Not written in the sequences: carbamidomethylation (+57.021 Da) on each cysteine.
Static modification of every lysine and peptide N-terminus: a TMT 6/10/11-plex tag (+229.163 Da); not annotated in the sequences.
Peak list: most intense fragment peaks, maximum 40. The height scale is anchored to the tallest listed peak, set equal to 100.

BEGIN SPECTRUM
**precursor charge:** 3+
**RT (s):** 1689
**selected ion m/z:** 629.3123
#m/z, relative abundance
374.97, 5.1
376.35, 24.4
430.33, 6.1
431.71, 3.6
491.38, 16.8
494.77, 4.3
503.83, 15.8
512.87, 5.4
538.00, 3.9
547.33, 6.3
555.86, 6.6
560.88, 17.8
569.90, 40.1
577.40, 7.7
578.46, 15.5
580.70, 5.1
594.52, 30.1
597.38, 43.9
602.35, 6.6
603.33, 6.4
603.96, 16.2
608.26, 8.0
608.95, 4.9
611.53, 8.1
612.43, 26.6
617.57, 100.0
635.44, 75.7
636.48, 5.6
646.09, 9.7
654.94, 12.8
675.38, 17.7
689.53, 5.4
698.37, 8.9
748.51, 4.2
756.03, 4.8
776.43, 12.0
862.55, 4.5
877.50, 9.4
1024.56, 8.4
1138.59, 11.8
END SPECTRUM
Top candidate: DDSGATTM[Oxidation]NIGSDK
Match confidence: confident
Modified residues: oxidation on M8; Formula: C70[13C]8H130N18[15N]2O31S; Monoisotopic mass: 1884.9141 Da; Intensity explained: 79%; Cleavages seen: 10 of 13; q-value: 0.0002; Taxon: Homo sapiens; Residues the ladder does not order: D1-S3, G4-A5
Marked peaks: 376.35 is y1; 491.38 is y2; 578.46 is y3; 635.44 is y4; 748.51 is y5; 374.97 is y5++; 862.55 is y6; 555.86 is y8++; 547.33 is b3; 675.38 is b5; 776.43 is b6; 877.50 is b7; 1024.56 is b8; 512.87 is b8++; 1138.59 is b9; 569.90 is b9++; 654.94 is b11++; 698.37 is b12++; 756.03 is b13++; 597.38 is y9-H2O++; 430.33 is b7-H2O++; 503.83 is b8-H2O++; 560.88 is b9-H2O++; 617.57 is b10-H2O++; 646.09 is b11-H2O++; 689.53 is b12-H2O++; 636.48 is y4 M+1

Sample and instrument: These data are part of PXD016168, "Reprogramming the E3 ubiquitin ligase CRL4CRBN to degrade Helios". The sample originates from Homo sapiens. Experimental condition: run type: fraction series; strain: Jurkat; material: cells; health: T-cell acute lymphoblastic leukemia cell line; time: 4 hours; tmt channels: vehicle (DMSO) x3, ALV1 1 µM, ALV2 1 µM; fraction: 20. Proteolysis was carried out with trypsin. Instrument: Orbitrap Fusion Lumos (fragmentation by CID). Fragments were measured at unit resolution, so match them within 0.5 m/z.